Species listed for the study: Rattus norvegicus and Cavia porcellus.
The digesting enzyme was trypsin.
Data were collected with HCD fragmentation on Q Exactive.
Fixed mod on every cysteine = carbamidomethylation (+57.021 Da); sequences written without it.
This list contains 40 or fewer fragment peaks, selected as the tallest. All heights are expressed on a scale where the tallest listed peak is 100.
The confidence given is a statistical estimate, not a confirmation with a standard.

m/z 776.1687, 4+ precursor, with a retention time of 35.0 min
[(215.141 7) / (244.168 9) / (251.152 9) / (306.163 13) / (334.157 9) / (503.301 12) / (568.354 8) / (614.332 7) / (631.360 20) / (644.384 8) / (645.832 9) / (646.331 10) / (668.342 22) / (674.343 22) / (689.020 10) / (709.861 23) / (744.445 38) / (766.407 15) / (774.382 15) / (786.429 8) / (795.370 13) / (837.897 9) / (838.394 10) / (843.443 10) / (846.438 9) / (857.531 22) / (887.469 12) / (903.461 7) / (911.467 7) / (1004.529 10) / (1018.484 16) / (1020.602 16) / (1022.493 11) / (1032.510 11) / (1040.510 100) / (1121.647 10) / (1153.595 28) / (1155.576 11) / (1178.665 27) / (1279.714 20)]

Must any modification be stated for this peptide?
No modification to report.

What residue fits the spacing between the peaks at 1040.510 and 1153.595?
The residue matching the gap of 113.085 is leucine or isoleucine (L/I), residue mass 113.084.

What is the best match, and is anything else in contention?
* EAVRPDGSLDIHGALPGHTGTYILQTLNR 99%

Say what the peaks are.
y4 503.301
y5 +Q 631.360
y6 +L 744.445
y7 +I 857.531
y8 +Y 1020.602
y9 +T 1121.647
y10 +G 1178.665
y11 +T 1279.714
b6 668.342
b10 1040.510
b11 +I 1153.595
b12++ +H 645.832
b13++ +G 674.343
b14++ +A 709.861
b15++ +L 766.407
b17++ +PG 843.443
y5-NH3 614.332
b8-NH3 795.370
b10-H2O 1022.493
b18-NH3++ 903.461
internal TL 215.141
internal IH 251.152
b12++ isotope 646.331

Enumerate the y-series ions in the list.
y4, y5, y6, y7, y8, y9, y10 and y11.

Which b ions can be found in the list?
b6, b10, b11, b12, b13, b14, b15 and b17.